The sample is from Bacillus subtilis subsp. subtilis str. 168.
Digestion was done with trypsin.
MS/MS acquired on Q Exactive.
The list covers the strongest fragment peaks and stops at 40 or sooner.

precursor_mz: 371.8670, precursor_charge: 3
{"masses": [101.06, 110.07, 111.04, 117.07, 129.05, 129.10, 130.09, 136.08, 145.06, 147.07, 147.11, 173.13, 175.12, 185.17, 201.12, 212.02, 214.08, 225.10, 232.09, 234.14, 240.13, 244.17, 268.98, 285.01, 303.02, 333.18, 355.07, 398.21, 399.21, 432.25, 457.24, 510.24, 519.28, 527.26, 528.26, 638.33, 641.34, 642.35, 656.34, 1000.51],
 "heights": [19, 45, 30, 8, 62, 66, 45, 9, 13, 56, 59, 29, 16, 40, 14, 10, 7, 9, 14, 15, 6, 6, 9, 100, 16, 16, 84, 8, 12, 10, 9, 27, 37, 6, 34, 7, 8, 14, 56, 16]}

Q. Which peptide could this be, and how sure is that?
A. {"LSGSIHSVGEK": "99%"}

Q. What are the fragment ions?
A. 110.07 is H immonium, 129.10 is y1-H2O, 130.09 is y1-NH3, 147.11 is y1, 173.13 is a2, 201.12 is b2, 214.08 is int. SGS-H2O, 232.09 is int. SGS, 240.13 is b3-H2O, 333.18 is y3, 432.25 is y4, 457.24 is y9++, 519.28 is y5, 638.33 is y6-H2O, 656.34 is y6, 1000.51 is y10

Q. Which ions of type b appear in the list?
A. b2.

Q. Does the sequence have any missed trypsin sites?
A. The peptide contains none.